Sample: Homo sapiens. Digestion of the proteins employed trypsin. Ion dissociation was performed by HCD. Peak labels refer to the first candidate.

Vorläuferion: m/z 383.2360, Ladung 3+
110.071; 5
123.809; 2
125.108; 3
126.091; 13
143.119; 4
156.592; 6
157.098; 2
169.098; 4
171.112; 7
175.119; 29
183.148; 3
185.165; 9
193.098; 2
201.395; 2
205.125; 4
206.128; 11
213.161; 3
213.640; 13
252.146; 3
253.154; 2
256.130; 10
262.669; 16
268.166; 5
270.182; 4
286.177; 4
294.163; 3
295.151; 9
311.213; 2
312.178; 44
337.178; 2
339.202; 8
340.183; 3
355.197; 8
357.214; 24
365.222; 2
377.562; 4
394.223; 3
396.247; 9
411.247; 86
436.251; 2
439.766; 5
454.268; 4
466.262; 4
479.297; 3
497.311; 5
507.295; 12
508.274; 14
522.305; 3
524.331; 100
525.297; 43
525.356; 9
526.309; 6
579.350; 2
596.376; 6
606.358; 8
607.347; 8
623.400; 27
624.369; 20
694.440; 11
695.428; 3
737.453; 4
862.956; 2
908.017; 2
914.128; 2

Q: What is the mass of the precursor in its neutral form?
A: In daltons, 1146.686, from (m/z − 1.00728) × 3.

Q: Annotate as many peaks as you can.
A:
- 110.071: H immonium
- 143.119: a1+
- 156.592: y2++
- 169.098: PA internal
- 171.112: b1+
- 175.119: y1+
- 185.165: VL-CO internal
- 206.128: y3++
- 213.161: VL internal
- 253.154: b2-NH3+
- 256.130: SPA internal
- 262.669: y4++
- 268.166: PAV internal
- 270.182: b2+
- 295.151: y2-NH3+
- 312.178: y2+
- 339.202: b3-H2O+
- 340.183: b3-NH3+
- 355.197: VSPA internal
- 357.214: b3+
- 377.562: precursor-NH3+++
- 394.223: y3-NH3+
- 396.247: y7++
- 411.247: y3+
- 436.251: b4-H2O+
- 439.766: y8++
- 454.268: b4+
- 497.311: a5+
- 507.295: b5-H2O+
- 508.274: b5-NH3+
- 524.331: y4+
- 525.297: b5+
- 596.376: a6+
- 606.358: b6-H2O+
- 607.347: b6-NH3+
- 623.400: y5+
- 624.369: b6+
- 694.440: y6+
- 737.453: b7+

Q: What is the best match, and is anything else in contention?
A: [Acetyl]-KVSPAVLVHR
Confidence in the match: very high, 99%

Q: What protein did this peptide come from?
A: Butyrophilin subfamily 1 member A1 (BTN1A1, Q13410), residues 69 to 78.

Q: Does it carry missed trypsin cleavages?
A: 1 in total, after K1.

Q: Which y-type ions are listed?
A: y1, y2, y3, y4, y5, y6, y7 and y8.

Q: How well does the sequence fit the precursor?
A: By calculation the m/z is 383.2364, which means an error of -1.0 ppm.